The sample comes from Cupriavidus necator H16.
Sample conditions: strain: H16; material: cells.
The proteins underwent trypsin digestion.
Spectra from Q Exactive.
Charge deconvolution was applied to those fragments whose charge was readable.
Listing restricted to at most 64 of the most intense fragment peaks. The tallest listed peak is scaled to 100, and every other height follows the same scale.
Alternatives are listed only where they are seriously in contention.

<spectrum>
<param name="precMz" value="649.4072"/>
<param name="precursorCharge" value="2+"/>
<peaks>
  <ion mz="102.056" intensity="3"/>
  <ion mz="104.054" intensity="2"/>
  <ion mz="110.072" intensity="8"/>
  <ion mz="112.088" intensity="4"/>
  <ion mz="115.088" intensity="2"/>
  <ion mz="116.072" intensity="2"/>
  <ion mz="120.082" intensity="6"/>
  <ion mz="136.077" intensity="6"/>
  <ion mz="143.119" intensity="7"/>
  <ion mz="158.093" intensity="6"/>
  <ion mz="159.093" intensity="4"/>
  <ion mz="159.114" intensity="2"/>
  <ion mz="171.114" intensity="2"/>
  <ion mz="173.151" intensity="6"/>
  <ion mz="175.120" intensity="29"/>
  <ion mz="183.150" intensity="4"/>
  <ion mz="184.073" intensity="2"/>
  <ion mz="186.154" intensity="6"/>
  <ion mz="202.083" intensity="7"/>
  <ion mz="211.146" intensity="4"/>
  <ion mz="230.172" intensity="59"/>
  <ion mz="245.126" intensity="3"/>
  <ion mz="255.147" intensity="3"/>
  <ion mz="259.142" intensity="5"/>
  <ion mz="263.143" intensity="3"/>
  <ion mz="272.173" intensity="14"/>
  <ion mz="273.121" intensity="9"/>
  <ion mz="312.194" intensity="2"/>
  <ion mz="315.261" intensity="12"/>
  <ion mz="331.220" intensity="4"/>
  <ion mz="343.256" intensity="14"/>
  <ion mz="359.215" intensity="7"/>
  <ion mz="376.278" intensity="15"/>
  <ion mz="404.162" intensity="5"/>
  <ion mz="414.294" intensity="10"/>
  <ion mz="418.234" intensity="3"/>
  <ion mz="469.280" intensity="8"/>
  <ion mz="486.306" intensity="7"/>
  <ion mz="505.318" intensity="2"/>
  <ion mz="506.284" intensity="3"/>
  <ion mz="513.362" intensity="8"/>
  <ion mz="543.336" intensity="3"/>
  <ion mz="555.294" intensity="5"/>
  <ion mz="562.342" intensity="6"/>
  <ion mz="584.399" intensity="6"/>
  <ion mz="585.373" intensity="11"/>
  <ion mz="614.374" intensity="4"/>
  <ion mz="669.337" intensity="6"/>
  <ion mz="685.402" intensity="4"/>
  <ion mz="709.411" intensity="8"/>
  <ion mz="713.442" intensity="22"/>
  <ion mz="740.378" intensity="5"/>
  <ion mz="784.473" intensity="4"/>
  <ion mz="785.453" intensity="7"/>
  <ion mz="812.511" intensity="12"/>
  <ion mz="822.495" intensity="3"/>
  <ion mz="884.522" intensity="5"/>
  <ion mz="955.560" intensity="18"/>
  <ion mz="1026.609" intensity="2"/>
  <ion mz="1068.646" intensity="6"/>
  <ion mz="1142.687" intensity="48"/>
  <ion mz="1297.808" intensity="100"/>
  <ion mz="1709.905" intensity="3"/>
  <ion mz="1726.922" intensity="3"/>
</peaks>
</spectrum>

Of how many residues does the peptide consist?
A total of 10 residues.

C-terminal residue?
Arginine, written R.

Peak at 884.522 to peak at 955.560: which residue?
The spacing comes out at 71.038. That corresponds to alanine (A), residue mass 71.037.

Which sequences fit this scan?
#1 (tmt)-IAVAEVPLTR (confident)

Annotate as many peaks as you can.
175.120 -> y1, 486.306 -> y4, 585.373 -> y5, 785.453 -> y7, 884.522 -> y8, 955.560 -> y9, 343.256 -> b1, 414.294 -> b2, 513.362 -> b3, 584.399 -> b4, 713.442 -> b5, 812.511 -> b6, 158.093 -> y1-NH3, 259.142 -> y2-NH3, 469.280 -> y4-NH3, 315.261 -> a1, 1297.808 -> p, 312.194 -> int PLT, 102.056 -> immonium E, 112.088 -> immonium R-NH3, 230.172 -> whole tag